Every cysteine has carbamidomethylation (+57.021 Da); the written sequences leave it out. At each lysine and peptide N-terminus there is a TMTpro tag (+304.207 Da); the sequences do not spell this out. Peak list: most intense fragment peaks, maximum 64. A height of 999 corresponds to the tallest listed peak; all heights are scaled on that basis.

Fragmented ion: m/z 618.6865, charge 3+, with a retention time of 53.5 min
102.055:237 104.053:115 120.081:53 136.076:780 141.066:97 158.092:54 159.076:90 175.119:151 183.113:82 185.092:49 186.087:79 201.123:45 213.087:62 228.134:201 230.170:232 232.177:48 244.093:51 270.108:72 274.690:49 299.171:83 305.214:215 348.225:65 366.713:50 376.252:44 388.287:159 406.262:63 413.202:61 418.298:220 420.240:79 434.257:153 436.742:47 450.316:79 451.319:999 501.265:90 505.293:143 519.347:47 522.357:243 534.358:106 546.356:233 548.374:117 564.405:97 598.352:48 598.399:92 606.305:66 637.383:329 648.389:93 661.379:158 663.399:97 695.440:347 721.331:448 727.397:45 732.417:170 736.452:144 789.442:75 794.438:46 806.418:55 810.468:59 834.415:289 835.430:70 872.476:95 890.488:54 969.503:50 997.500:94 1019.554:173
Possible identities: {"IQN(deam)AGTEVVDAK": "98%"}
Calculated mass: 1853.0391 Da
Cleavages seen: 10 of 11
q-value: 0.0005
Peak identities: 451.319 -> y1 | 637.383 -> y3 | 522.357 -> y2 | 102.055 -> imm. E | 546.356 -> b2 | 418.298 -> b1 | 305.214 -> tag ion | 732.417 -> b4 | 661.379 -> b3 | 736.452 -> y4 | 872.476 -> b6-H2O | 789.442 -> b5 | 890.488 -> b6 | 244.093 -> internal N(deam)AG

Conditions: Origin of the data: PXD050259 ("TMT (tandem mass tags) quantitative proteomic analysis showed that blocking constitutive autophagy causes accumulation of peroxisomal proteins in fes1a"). The sample material stems from Arabidopsis thaliana. Conditions of this sample: material: seedlings; medium: MS solid medium. Enzyme used for proteolysis: trypsin. Fragmentation was carried out by HCD, with Q Exactive HF as the instrument.